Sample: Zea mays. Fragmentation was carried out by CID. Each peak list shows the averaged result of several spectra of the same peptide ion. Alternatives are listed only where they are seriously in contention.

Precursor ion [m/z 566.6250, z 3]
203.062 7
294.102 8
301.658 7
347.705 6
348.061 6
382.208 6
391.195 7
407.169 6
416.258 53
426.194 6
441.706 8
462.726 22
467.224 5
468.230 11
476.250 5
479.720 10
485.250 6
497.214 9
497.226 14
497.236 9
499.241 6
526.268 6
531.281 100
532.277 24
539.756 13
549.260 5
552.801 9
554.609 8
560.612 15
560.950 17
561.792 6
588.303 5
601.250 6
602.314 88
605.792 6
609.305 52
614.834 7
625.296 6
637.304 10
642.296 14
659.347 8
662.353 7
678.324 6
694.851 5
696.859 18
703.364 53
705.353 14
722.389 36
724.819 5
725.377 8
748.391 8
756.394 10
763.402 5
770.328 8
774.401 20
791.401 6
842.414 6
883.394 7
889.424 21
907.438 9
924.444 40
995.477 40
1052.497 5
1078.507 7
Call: WTHALISDATADAIGR, 0.99
Mods: none
Share of listed intensity explained: 65%
Cleavages seen: 8 of 15
Fragment ions: 203.062 is SD internal; 416.258 is y4; 462.726 is b8++; 531.281 is y5; 532.277 is y5 isotope; 539.756 is b10-H2O++; 560.612 is p-H2O+++; 560.950 is p-H2O+++ isotope; 602.314 is y6; 609.305 is b5; 696.859 is y14-H2O++; 703.364 is y7; 722.389 is b6; 774.401 is y8; 889.424 is y9; 924.444 is b8; 995.477 is b9; 1078.507 is b10-H2O